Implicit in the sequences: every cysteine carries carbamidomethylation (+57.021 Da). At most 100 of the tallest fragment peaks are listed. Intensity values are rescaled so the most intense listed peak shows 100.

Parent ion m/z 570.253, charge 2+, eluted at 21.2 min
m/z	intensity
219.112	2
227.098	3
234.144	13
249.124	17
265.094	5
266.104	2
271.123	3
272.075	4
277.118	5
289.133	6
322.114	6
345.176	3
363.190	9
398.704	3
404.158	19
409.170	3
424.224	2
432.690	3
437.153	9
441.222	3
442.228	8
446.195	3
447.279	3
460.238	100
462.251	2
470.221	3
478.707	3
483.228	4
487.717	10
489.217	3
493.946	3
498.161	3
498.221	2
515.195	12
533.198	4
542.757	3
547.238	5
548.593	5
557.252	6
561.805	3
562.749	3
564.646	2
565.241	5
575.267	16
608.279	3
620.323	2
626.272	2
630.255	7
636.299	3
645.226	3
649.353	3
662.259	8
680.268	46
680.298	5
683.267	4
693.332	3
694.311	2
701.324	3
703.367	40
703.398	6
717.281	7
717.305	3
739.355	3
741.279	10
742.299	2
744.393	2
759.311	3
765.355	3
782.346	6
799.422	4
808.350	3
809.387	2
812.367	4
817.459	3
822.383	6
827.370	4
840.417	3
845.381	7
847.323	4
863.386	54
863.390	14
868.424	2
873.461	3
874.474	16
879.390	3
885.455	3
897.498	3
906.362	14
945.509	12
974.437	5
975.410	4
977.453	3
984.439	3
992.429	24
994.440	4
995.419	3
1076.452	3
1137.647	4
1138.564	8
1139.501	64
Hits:
1. FECKDPESK | 0.99
PTMs: only the fixed ones; Theoretical neutral mass: 1138.4965 Da; Cleavages seen: 7 of 8; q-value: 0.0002; From protein: Metal-binding protein ZinT (zinT, P76344); Taxon: Escherichia coli; Stretches of unproven order: S8-K9
What each peak is: y2 = 234.144 | a2 = 249.124 | b2 = 277.118 | internal CK = 289.133 | y3-H2O = 345.176 | y3 = 363.190 | internal CKD = 404.158 | b3 = 437.153 | y4-H2O = 442.228 | y4 = 460.238 | internal KDPE = 470.221 | y8-H2O^2+ = 487.717 | internal ECKD = 533.198 | b4-H2O = 547.238 | y5-H2O = 557.252 | b4 = 565.241 | y5 = 575.267 | b5-H2O = 662.259 | b5 = 680.268 | y6 = 703.367 | b6-H2O = 759.311 | y7-H2O = 845.381 | y7 = 863.390 | b7 = 906.362 | y8-H2O = 974.437 | y8-NH3 = 975.410 | y8 = 992.429 | prec = 1139.501

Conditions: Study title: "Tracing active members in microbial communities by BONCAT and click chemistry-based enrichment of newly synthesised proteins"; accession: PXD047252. The study's record names Saccharomyces cerevisiae and Escherichia coli str. K-12 substr. W3110. Experimental condition: extract: newly synthesised protein eluate (amino acid-blocked streptavidin beads). The proteins were cleaved with trypsin. Source instrument: Bruker Daltonics timsTOF series.